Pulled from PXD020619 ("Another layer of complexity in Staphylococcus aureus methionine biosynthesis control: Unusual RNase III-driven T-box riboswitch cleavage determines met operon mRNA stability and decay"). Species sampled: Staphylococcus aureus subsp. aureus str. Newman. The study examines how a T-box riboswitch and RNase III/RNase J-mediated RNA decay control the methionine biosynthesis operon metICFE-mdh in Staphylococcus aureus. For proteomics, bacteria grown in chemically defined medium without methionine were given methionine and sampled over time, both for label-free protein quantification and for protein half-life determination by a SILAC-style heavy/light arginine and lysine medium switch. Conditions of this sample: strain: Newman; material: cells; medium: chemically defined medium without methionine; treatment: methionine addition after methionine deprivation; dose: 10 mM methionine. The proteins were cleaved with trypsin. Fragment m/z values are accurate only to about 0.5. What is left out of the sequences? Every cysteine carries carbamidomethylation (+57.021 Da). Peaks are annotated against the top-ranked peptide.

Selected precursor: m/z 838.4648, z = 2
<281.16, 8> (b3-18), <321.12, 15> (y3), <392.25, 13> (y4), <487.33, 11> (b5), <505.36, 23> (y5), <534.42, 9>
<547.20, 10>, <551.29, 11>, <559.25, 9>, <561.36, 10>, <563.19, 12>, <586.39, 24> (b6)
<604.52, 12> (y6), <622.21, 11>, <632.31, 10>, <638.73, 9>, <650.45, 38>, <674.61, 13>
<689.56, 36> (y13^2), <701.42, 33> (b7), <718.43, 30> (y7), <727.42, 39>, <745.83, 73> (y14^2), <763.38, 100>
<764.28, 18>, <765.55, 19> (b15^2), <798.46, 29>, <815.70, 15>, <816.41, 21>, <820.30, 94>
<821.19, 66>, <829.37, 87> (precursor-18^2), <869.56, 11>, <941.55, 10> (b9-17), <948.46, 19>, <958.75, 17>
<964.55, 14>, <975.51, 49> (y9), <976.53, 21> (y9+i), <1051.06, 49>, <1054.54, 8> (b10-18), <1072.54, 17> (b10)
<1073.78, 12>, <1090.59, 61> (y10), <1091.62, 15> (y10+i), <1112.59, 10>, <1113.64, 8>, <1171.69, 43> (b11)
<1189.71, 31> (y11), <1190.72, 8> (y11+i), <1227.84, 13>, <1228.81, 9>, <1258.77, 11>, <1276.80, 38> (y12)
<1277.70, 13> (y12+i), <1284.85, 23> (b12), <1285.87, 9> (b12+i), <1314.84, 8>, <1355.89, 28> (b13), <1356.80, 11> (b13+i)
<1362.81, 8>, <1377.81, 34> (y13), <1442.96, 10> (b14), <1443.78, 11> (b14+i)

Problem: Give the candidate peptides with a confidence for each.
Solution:
1. GKLTSVDKENVLASSK: 99%

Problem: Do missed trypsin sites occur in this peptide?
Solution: No cut occurred after K2 and K8, so the count is 2.

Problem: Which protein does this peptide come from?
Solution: 3-isopropylmalate dehydrogenase (leuB, P65100), residues 178 to 193.

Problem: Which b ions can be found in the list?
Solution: b5, b6, b7, b10, b11, b12, b13, b14 and b15.